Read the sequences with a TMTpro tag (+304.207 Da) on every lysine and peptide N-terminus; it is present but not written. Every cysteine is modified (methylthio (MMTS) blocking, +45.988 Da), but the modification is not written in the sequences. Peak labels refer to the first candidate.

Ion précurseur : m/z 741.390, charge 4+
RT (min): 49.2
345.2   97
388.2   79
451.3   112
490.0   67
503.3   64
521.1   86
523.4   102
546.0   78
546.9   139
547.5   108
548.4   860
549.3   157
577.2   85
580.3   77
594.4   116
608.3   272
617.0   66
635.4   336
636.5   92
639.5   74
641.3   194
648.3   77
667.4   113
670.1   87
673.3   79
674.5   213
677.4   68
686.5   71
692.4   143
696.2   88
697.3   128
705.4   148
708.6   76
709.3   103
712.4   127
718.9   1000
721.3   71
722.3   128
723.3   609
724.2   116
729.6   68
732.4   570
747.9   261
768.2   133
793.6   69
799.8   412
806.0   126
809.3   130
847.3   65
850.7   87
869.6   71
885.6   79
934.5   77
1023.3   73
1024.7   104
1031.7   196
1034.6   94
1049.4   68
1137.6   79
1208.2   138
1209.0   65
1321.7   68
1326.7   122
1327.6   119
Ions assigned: y1+ at 451.3, y2+ at 548.4, y2+ isotope at 549.3, y3+ at 635.4, y3+ isotope at 636.5, b9++ at 639.5, b4+ at 674.5, y4-NH3+ at 705.4, y4+ at 722.3, b11++ at 768.2, y5+ at 809.3, b17++ at 1208.2
Possible sequences:
1. AQAVSEEEEEEEGKSSSPK, 0.90
Modified residues: only the fixed ones
Chemical formula: C106[13C]21H207N25[15N]6O48
Cleavages seen: 8 of 18
From protein: ATP-dependent RNA helicase DDX24 (DDX24, Q9GZR7)
Location: 78-96
Protein's organism: Homo sapiens
Precursor neutral mass: 2961.531 Da
Order taken from the database: A1-V4, S5-E9, E12-K14

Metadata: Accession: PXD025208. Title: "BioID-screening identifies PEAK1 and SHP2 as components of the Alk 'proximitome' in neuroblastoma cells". Organism(s): Homo sapiens. The sample: strain: neuroblastoma cell line expressing inducible ALK-BirA*; material: cells; extract: streptavidin pull-down of biotinylated proteins. Protease: trypsin. MS/MS on Orbitrap Fusion Lumos, fragmentation by CID. Fragment m/z values are accurate only to about 0.5.